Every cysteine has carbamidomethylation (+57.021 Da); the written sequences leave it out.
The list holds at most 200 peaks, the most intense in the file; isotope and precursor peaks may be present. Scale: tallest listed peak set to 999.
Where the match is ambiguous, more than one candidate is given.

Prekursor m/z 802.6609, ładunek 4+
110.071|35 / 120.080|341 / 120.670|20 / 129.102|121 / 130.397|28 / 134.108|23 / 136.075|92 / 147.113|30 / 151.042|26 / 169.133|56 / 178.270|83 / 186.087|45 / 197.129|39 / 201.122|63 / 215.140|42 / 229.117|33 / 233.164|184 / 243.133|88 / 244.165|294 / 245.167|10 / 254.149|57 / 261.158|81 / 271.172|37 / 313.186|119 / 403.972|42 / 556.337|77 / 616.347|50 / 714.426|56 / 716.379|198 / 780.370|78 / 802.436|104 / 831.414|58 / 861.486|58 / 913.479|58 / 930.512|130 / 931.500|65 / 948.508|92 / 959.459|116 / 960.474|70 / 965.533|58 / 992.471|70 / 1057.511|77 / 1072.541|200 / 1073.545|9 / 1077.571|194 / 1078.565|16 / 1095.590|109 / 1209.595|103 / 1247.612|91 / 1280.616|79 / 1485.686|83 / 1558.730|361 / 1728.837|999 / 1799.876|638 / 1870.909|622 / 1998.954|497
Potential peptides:
1. FLGPVTVFSFLEAAGLYDAHLQDCPSKPK (prob. 0.99)
Modified residues: only the fixed ones; Monoisotopic mass: 3206.6111 Da; Mass error: +1.1 ppm; Matched intensity: 79%; Bond coverage: 18 of 28; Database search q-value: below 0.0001; From protein: DNA-3-methyladenine glycosylase (ACR79_01580, A0AB73FQE4); Protein positions: 156-184; Protein's organism: Staphylococcus aureus; Observed mass: 3206.614 Da; Order not fixed by the main ion series: F1-L2, G3-V7, L11-E12, G15-L16, Y17-D18, P25-K27
Peak identities: 110.071 Imm-H, 120.080 Imm-F, 129.102 y1-H2O, 136.075 Imm-Y, 147.113 y1, 169.133 int PV-CO, 197.129 int PV, 201.122 int VT, 215.140 int LE-CO, 233.164 a2, 243.133 int LE, 244.165 y2, 245.167 y2 isotope, 254.149 int GPV, 261.158 b2, 313.186 int PSK, 556.337 y5, 714.426 b7, 716.379 y6, 831.414 y7, 861.486 b8, 930.512 b9-H2O, 948.508 b9, 959.459 y8, 1072.541 y9, 1073.545 y9 isotope, 1077.571 b10-H2O, 1078.565 b10-H2O isotope, 1095.590 b10, 1209.595 y10, 1247.612 y22++, 1280.616 y11, 1558.730 y13, 1728.837 y15, 1799.876 y16, 1870.909 y17

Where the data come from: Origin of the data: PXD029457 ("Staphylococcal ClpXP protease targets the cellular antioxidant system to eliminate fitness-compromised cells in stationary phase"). Material from Staphylococcus aureus was analysed. Digestion enzyme: trypsin. Instrument used: Orbitrap Fusion Lumos.